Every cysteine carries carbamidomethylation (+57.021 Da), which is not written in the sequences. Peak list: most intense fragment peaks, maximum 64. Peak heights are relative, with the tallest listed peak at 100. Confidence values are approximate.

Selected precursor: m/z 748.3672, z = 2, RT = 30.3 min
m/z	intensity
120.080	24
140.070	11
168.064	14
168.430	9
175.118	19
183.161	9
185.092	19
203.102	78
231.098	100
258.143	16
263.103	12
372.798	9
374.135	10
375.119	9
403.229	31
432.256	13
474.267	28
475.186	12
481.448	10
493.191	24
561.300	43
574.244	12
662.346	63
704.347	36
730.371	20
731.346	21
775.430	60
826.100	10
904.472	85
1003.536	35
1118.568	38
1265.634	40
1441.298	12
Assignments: 403.23: y4, 474.27: y5 +A, 561.30: y6 +S, 662.35: y7 +T, 775.43: y8 +L, 904.47: y9 +E, 1003.54: y10 +V, 1118.57: y11 +D, 1265.63: y12 +F, 231.10: b2 +TE, 493.19: b4 +FD, 258.14: y2-NH3, 475.19: b4-H2O, 574.24: b5-H2O, 203.10: a2, 263.10: int. FD, 120.08: Imm-F
Putative peptide: TEFDVELTSAGAQK 99%
Elemental formula: C64H102N16O25 | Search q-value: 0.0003 | Residues whose order the peaks leave open: T1-E2, G11-K14

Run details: The proteins underwent trypsin digestion. Instrument: Q Exactive HF, HCD.